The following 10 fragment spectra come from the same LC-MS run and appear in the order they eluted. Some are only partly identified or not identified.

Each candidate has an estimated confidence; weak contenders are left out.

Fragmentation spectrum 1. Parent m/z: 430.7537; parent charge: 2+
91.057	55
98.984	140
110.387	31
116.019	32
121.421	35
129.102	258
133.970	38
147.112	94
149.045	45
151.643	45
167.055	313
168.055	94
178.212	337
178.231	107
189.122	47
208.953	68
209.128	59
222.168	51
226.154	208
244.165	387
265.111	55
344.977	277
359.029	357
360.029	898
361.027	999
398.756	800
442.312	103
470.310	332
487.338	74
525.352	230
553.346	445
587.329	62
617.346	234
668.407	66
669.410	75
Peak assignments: nothing assigned
Putative peptide: not identified

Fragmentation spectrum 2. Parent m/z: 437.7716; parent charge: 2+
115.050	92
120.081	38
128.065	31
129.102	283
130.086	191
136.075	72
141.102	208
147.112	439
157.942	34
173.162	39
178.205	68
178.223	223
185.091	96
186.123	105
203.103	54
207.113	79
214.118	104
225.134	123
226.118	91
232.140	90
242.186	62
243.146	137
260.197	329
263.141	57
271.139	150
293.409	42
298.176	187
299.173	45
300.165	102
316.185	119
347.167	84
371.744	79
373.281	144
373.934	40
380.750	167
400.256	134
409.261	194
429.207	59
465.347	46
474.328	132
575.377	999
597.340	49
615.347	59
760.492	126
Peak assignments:
ion	m/z
y5	575.377
y1	147.112
y2	260.197
y1-H2O	129.102
y6^2+	409.261
y1-NH3	130.086
internal-TTL-H2O	298.176
y3	373.281
y6-H2O^2+	400.256
y4	474.328
internal-TTL	316.185
b2	300.165
internal-TT-H2O	185.091
y2-H2O	242.186
b5	615.347
internal-TT	203.103
b5-H2O	597.340
b5-H2O^2+	299.173
Putative peptide: GK(gg)TTLLK [moderate, 70%]; else GK(gg)TTILK [very weak, 20%]

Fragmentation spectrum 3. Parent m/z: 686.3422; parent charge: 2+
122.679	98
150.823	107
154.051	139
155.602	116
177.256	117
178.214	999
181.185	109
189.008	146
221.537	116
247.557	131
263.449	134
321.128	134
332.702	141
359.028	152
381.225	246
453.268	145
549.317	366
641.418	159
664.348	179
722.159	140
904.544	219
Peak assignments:
ion	m/z
y4	549.317
y5	664.348
Putative peptide: YIMQATDVM(ox)RK [weak, 60%]; else something unlisted [weak, 40%]

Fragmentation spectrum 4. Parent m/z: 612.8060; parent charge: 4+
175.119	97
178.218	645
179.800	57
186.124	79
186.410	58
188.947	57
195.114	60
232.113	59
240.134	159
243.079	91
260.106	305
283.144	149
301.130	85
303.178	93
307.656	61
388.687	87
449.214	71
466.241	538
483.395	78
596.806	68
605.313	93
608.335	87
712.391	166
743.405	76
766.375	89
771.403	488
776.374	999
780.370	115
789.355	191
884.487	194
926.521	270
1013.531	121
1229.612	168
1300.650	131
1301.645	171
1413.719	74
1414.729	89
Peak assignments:
ion	m/z
y5	776.374
y3	466.241
b2	260.106
b6	789.355
y1	175.119
y2	303.178
y5^2+	388.687
y3-NH3	449.214
a2	232.113
Putative peptide: VC(cam)ASEK(gg)PPKDLGYIYFYQR [moderate, 80%]; else VC(cam)ASEKPPK(gg)DLGYIYFYQR [very weak, 10%]
Protein's organism: Homo sapiens

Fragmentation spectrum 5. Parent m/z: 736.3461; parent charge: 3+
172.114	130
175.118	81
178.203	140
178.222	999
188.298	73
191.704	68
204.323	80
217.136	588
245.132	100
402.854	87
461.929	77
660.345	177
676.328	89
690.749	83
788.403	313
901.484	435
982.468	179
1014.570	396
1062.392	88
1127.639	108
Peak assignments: nothing assigned
Putative peptide: unidentified

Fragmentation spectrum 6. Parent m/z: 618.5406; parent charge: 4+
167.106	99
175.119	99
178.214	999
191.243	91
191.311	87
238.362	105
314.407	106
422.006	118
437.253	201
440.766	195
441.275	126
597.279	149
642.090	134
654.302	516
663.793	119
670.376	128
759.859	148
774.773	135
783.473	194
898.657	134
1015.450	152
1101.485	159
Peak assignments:
ion	m/z
y5	654.302
y3	437.253
y10	1101.485
b9	1015.450
y4	597.279
y1	175.119
Putative peptide: GTHNFSEELK(gg)IGEGGFGC(cam)VYR [strong, 90%]
Molecular formula: C107H159N31O35S | Calculated mass: 2470.1336 Da | Precursor error: -0.1 ppm | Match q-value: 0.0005 | Protein's organism: Homo sapiens

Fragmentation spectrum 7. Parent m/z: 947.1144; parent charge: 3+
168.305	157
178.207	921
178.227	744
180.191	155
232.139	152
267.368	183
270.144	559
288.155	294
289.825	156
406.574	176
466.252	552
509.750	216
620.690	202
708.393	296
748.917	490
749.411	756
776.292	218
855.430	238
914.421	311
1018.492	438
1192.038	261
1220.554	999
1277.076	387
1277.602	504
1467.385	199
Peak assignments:
ion	m/z
b3-H2O	270.144
y4	466.252
y7	1018.492
y5	708.393
b3	288.155
y6	855.430
y7^2+	509.750
y2	232.139
Putative peptide: SSLLGSGDWHQYYDIVYM(ox)K(gg)PHGR [strong, 90%]
Molecular formula: C127H183N35O38S | Calculated mass: 2838.3184 Da | Precursor error: +1.0 ppm | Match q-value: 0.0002 | Protein's organism: Homo sapiens

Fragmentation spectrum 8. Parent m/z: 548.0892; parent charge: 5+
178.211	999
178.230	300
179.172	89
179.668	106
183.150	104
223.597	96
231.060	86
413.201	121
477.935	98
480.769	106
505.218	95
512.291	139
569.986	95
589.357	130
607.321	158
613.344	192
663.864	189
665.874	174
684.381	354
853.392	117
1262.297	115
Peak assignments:
ion	m/z
y6	684.381
y5	613.344
y10^2+	665.874
y4	512.291
b7	853.392
y8^2+	480.769
b2	231.060
Putative peptide: DDMIHQLPLLTEK(gg)QYIATIHSR [strong, 90%]
Molecular formula: C120H194N34O37S | Calculated mass: 2735.4065 Da | Precursor error: +1.1 ppm | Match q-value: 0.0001 | Protein's organism: Homo sapiens

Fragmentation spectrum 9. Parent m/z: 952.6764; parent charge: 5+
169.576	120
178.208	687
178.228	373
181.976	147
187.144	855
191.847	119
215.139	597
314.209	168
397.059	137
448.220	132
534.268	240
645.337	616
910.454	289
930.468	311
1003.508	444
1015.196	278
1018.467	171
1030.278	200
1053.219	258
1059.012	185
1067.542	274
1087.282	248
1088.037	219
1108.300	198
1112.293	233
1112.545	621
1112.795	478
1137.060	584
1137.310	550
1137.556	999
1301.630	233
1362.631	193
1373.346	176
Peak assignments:
ion	m/z
a2	187.144
y5	645.337
b2	215.139
y18^2+	1003.508
y8	930.468
y9	1067.542
y9^2+	534.268
b3	314.209
Putative peptide: TIVTNEYMK(gg)DDFFIKIETWHKPDLGTLENVHGLDPNTWK [very weak, 35%]; else TIVTNEYMKDDFFIK(gg)IETWHKPDLGTLENVHGLDPNTWK [very weak, 15%]; else TIVTNEYMKDDFFIKIETWHK(gg)PDLGTLENVHGLDPNTWK [very weak, 10%]; else something unlisted [weak, 40%]

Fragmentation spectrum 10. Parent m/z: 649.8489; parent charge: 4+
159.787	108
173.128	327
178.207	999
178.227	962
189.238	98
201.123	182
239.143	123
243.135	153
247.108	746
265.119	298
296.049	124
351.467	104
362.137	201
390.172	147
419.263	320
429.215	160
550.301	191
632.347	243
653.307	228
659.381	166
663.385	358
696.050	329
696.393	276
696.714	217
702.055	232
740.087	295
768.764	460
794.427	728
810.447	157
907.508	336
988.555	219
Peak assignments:
ion	m/z
y7	794.427
y19^3+	768.764
y6	663.385
y8	907.508
y4	419.263
a2	265.119
y10^2+	632.347
y17^3+	702.055
b3-H2O	362.137
y5	550.301
Putative peptide: EYSLEEVKELLNK(gg)LMLMSGKK [strong, 85%]; else something unlisted [very weak, 15%]
Molecular formula: C114H194N28O36S2 | Calculated mass: 2595.3652 Da | Precursor error: +0.5 ppm | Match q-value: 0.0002 | Protein's organism: Homo sapiens

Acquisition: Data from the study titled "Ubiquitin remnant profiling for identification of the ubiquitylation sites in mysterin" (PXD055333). This one is from Homo sapiens. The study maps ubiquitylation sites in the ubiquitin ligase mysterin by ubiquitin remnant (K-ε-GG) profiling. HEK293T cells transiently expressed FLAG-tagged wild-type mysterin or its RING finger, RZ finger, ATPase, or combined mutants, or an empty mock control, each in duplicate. Sample conditions: strain: HEK293T; material: cells; genotype: mysterin RING finger and RZ finger mutant (H4014N/H4509A) overexpression; extract: K-ε-GG ubiquitin remnant peptide enrichment. Digestion protease: trypsin. MS instrument: Orbitrap Fusion Lumos | fragmentation: HCD.